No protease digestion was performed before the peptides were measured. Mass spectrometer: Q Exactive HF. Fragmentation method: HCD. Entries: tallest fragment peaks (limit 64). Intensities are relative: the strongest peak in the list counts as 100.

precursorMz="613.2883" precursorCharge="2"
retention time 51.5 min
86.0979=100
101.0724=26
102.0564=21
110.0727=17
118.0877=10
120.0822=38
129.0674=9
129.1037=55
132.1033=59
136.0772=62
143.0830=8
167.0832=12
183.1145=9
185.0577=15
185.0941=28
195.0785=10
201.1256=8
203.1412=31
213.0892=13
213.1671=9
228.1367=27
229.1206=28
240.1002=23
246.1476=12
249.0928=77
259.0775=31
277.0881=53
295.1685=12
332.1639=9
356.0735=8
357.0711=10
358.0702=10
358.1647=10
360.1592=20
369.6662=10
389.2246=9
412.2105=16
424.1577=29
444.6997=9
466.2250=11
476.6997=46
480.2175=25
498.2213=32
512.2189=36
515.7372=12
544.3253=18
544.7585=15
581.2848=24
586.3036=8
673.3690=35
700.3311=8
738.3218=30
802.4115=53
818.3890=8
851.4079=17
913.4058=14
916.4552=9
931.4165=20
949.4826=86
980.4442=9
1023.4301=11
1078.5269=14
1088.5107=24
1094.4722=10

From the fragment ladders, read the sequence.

The 2+ precursor at m/z 613.2883 corresponds to a neutral mass of 1224.562 Da.

y ions in order from the C-terminus, measured from water plus a proton (19.018):
y1 132.1033: +113.0855 = L/I
y2 203.1412: +71.0379 = A
y(n) 544.3253: +341.1841 = a gap of unknown composition
y(n) 673.3690: +129.0437 = E
y(n) 802.4115: +129.0425 = E
y(n) 949.4826: +147.0711 = F
y(n) 1078.5269: +129.0443 = E
The last y ion falls 147.04 short of MH+, which corresponds to M(+15.99)

Reading from the N-terminal end, the b series starts at a proton (1.007):
b2 277.0881: +276.0808 = a gap, perhaps E + M(+15.99)
b3 424.1577: +147.0696 = F
b(n) 1023.4301: +599.2724 = a gap of unknown composition
b(n) 1094.4722: +71.0421 = A
Whole peptide (MH+, less water) minus the last b ion: 113.09 = L/I

From these steps alone: M[+15.9949]EFEE{341.1841}AL. Any L could be I.

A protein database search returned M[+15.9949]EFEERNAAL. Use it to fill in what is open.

Gap 341.1841 -> RNA (341.181)
The peptide's calculated mass is 1224.544 Da.

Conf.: confident
Assigned peaks:
86.0979	imm L/I
949.4826	y8
249.0928	a2
132.1033	y1
277.0881	b2
802.4115	y7
476.6997	b7(2+)
120.0822	imm F
512.2189	b8(2+)
673.3690	y6
203.1412	y2
259.0775	b2-H2O
424.1577	b3
581.2848	precursor-CH4SO(2+)
102.0564	imm E
360.1592	b3-CH4SO
544.3253	y5
1078.5269	y9
213.0892	b2-CH4SO
1023.4301	b8
1094.4722	b9
143.0830	internal AA